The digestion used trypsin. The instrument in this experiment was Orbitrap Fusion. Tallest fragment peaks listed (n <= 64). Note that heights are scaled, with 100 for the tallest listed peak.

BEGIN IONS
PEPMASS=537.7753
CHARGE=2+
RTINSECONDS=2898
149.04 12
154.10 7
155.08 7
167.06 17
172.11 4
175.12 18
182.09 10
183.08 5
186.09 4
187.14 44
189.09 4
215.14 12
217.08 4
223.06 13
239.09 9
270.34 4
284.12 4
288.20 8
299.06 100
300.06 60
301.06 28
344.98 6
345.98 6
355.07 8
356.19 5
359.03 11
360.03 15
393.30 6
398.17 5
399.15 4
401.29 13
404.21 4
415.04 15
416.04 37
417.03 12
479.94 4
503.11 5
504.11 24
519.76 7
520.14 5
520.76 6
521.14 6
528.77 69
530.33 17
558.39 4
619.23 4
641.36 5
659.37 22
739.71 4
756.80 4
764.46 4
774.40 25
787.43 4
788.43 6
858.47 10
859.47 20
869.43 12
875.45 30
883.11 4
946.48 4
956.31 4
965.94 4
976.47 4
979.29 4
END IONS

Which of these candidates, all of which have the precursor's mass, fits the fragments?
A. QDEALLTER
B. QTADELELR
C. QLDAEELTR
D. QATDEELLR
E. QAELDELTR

Option D. Totals of matched b and y ions: 2 for A, 6 for B, 2 for C, 8 for D and 3 for E.

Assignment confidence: confident, 99%
Ion assignments: a2 172.11, y1 175.12, b2-H2O 182.09, b2-NH3 183.08, b3-NH3 284.12, y2 288.20, b4-H2O 398.17, b4-NH3 399.15, y3 401.29, precursor-H2O++ 528.77, y4 530.33, y5-H2O 641.36, y5 659.37, y6 774.40, y7 875.45, y8 946.48